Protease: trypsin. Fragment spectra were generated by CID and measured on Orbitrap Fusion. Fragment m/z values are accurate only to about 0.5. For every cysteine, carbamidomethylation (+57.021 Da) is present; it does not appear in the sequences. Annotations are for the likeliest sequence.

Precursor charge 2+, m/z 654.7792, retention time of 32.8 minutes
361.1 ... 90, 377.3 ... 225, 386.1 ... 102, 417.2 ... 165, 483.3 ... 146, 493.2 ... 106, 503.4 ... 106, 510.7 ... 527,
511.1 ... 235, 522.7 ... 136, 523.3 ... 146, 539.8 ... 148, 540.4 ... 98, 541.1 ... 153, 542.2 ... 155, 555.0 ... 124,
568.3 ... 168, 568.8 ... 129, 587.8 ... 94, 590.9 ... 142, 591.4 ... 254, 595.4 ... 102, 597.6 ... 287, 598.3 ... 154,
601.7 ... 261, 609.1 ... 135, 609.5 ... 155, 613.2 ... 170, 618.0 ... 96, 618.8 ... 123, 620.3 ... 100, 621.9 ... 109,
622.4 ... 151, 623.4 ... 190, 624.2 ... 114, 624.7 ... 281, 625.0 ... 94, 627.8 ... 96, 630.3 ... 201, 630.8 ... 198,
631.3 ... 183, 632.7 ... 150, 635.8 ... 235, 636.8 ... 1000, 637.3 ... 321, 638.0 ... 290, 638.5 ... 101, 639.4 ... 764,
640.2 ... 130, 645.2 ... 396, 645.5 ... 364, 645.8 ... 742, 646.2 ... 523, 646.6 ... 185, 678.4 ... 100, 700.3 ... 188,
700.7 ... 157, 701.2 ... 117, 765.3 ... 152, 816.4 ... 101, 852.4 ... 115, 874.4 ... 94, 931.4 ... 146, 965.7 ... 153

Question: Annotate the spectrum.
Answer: 417.2 y3 | 591.4 y5 | 678.4 y6 | 765.3 y7 | 852.4 y8 | 510.7 y10^2 | 386.1 b3 | 613.2 b6-H2O | 700.3 b7-H2O | 874.4 b9-H2O | 645.8 precursor-H2O^2

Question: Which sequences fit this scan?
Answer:
#1 [Acetyl]-MDPASSSSSNQR (0.99)

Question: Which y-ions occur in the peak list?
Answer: y3, y5, y6, y7, y8 and y10.

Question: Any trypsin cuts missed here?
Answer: Zero.

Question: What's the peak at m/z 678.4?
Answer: m/z 678.4 represents y6, namely the last 6 residues (SSSNQR), charge 1+.

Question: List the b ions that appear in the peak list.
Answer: b3.